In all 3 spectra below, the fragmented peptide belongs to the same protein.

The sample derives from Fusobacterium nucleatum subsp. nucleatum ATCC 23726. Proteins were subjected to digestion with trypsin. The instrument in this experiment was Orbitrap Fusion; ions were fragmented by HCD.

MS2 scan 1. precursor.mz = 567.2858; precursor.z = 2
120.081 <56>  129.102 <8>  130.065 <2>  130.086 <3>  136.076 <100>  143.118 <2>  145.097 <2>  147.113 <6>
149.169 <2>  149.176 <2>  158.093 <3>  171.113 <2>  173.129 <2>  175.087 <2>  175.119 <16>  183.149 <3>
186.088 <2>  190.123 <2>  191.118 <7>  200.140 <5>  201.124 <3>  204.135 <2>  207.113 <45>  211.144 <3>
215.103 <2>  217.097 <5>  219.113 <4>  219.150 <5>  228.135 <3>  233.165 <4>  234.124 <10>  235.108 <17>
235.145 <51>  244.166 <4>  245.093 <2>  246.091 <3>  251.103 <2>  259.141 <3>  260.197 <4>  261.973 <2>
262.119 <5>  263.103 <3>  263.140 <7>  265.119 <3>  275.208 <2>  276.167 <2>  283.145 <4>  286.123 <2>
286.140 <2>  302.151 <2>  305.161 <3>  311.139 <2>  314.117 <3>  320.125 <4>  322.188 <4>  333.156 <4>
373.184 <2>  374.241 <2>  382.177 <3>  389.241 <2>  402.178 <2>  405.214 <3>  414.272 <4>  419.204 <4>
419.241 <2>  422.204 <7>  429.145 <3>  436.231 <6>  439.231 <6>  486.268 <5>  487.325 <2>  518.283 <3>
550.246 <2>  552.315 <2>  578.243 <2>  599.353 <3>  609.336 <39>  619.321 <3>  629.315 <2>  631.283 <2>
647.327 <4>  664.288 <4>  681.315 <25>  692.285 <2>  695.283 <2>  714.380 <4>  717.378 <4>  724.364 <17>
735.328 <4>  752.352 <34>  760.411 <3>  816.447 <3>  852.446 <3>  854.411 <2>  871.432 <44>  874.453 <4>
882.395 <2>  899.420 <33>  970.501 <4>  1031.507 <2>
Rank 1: YVFN[Deamidated]GIYTR 0.99
Ion assignments: imm. F = 120.081; imm. Y = 136.076; internal GI-CO = 143.118; y1-NH3 = 158.093; internal GI = 171.113; y1 = 175.119; internal FN[Deamidated]-CO = 235.108; a2 = 235.145; y2-NH3 = 259.141; internal FN[Deamidated] = 263.103; b2 = 263.140; internal YT = 265.119; y2 = 276.167; internal N[Deamidated]GI = 286.140; internal FN[Deamidated]G = 320.125; y3-NH3 = 422.204; y3 = 439.231; y4 = 552.315; y5 = 609.336; y6 = 724.364; y7-NH3 = 854.411; y7 = 871.432; y8 = 970.501

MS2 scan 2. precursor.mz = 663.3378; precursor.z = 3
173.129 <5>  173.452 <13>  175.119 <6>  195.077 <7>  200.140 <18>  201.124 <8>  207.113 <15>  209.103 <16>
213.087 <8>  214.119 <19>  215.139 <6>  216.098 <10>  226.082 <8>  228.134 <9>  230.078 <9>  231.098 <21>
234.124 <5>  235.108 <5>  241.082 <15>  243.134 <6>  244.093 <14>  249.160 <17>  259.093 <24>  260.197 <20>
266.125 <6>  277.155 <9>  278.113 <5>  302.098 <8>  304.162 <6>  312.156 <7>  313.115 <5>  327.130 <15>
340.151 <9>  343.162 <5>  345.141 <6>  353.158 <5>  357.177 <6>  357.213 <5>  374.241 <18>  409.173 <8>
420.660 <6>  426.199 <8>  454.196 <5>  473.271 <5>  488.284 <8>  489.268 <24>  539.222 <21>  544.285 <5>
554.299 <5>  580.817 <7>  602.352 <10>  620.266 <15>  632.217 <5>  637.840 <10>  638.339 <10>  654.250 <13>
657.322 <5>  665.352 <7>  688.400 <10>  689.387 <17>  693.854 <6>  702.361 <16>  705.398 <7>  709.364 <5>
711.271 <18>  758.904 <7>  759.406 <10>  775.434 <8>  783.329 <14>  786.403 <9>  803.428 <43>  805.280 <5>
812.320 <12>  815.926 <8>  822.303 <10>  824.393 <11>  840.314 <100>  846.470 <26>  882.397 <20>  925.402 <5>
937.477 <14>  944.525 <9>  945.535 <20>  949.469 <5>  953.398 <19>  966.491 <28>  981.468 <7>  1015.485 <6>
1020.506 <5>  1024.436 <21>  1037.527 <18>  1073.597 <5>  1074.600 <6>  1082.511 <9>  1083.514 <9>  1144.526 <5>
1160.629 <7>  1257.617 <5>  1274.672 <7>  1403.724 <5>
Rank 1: EEVNLENSQVATREELK 0.99
Ion assignments: a2 = 231.098; b2-H2O = 241.082; b2 = 259.093; y2 = 260.197; b3-H2O = 340.151; internal EVN = 343.162; internal NLE = 357.177; b4-H2O = 454.196; y8 2+ = 473.271; y14 3+ = 544.285; y10 2+ = 580.817; y11 2+ = 637.840; y11 2+ iso1 = 638.339; y12-NH3 2+ = 693.854; y12 2+ = 702.361; y13 2+ = 758.904; y13 2+ iso1 = 759.406; y6 = 775.434; y14 2+ = 815.926; y7 = 846.470; y8 = 945.535; y9 = 1073.597; y9 iso1 = 1074.600; y10 = 1160.629; y11 = 1274.672; y12 = 1403.724

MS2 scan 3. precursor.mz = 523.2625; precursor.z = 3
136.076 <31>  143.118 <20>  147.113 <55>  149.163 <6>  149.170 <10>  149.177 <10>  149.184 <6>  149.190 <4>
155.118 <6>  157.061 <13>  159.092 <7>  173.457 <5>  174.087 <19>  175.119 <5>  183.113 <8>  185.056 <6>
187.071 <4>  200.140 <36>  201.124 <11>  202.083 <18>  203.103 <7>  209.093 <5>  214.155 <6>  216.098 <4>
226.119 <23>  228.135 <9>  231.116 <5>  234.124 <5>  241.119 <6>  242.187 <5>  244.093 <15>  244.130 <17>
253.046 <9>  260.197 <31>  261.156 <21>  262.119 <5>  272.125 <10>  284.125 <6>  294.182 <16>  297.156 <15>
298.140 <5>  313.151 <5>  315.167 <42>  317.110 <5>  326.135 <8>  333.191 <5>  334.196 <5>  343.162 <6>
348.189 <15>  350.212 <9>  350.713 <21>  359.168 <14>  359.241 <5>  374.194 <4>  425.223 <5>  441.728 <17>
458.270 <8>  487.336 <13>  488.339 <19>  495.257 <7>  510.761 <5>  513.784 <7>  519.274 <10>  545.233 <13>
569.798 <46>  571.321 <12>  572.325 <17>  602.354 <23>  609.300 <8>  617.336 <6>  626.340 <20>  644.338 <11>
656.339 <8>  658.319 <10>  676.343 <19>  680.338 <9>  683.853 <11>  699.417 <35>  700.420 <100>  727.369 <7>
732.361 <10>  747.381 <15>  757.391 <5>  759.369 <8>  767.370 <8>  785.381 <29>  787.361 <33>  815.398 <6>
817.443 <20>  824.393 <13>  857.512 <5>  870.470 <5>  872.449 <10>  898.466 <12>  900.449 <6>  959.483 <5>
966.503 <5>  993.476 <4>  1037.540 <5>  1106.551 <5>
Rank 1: NSDITAK[Methyl]GSANFSNK 0.90
Ion assignments: y1 = 147.113; a2 = 174.087; b2-NH3 = 185.056; b2 = 202.083; internal GSA = 216.098; y2-NH3 = 244.130; y2 = 261.156; b3 = 317.110; y3 = 348.189; y4 = 495.257; y10-NH3 2+ = 510.761; y10 2+ = 519.274; y11 2+ = 569.798; y5 = 609.300; y12-H2O 2+ = 617.336; y12 2+ = 626.340; y6 = 680.338; y13 2+ = 683.853; y14 2+ = 727.369; y7 = 767.370; y8 = 824.393; b10 = 959.483; y9 = 966.503; y10 = 1037.540

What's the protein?
Outer membrane autotransporter barrel domain protein (HMPREF0397_0489, D5RBA4).